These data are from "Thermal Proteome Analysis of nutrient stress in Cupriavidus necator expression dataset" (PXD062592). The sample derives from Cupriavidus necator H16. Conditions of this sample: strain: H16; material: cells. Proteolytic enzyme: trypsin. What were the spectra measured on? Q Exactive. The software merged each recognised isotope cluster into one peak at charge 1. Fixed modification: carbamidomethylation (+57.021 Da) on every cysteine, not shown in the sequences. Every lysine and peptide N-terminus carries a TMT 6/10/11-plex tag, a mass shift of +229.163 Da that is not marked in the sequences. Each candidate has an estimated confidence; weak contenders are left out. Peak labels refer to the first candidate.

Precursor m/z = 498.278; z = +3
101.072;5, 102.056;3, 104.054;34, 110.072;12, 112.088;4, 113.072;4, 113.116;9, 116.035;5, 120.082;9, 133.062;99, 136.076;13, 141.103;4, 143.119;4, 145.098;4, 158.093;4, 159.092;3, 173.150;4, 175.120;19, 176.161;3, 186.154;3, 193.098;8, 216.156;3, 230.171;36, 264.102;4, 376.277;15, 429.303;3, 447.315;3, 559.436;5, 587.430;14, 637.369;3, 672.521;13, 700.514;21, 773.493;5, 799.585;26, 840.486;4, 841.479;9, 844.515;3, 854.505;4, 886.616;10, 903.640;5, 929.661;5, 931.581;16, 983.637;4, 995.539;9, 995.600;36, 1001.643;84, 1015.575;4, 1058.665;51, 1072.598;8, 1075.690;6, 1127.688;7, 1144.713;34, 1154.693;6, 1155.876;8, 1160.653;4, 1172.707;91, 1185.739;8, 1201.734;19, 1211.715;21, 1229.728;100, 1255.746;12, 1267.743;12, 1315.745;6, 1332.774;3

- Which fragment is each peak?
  {"y_1+ +N": 133.06, "y_2+ +M": 264.10, "b_1+ +K": 587.43, "b_2+ +I": 700.51, "b_3+ +V": 799.59, "b_4+ +S": 886.62, "b_5+ +D": 1001.64, "b_6+ +G": 1058.67, "b_7+ +N": 1172.71, "b_8+ +G": 1229.73, "y_1-NH3+": 116.04, "b_5-H2O+": 983.64, "b_7-H2O+": 1154.69, "b_8-H2O+": 1211.72, "a_1+": 559.44, "a_2+": 672.52, "a_7+": 1144.71, "a_8+": 1201.73, "imm. M": 104.05, "whole tag": 230.17}

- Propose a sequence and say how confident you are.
  KIVSDGNGMN
Certainty: confident

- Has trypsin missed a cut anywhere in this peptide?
  Yes; the enzyme missed 1, after K1.